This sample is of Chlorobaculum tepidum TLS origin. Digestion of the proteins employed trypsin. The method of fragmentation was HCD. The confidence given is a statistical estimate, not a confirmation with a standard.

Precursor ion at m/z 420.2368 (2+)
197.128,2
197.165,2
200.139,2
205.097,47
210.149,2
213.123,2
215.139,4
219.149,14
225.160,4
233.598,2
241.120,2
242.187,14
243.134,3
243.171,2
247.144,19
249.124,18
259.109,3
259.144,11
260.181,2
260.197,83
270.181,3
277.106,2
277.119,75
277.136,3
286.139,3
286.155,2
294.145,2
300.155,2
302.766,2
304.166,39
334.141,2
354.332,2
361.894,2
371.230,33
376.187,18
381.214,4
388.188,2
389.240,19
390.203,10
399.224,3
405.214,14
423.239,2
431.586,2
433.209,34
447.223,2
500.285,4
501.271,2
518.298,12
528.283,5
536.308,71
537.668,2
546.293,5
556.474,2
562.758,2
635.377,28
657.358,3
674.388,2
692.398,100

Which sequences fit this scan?
FGVFELK (prob. 99%)

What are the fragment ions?
205.097 -> b_2, 215.139 -> EL-CO internal, 219.149 -> VF-CO internal, 242.187 -> y_2-H2O, 243.134 -> EL internal, 243.171 -> y_2-NH3, 247.144 -> VF internal, 249.124 -> FE-CO internal, 259.109 -> FE-H2O internal, 260.197 -> y_2, 277.119 -> FE internal, 286.155 -> b_3-H2O, 304.166 -> b_3, 371.230 -> y_3-H2O, 376.187 -> VFE internal, 389.240 -> y_3, 390.203 -> FEL internal, 433.209 -> GVFE internal, 518.298 -> y_4-H2O, 536.308 -> y_4, 635.377 -> y_5, 674.388 -> y_6-H2O, 692.398 -> y_6

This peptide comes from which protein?
RNA polymerase sigma-54 factor (rpoN, Q8KD61), residues 401 to 407.

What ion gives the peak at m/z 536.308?
Ion y_4 is the peak at m/z 536.308: the last 4 residues (FELK), charge 1+.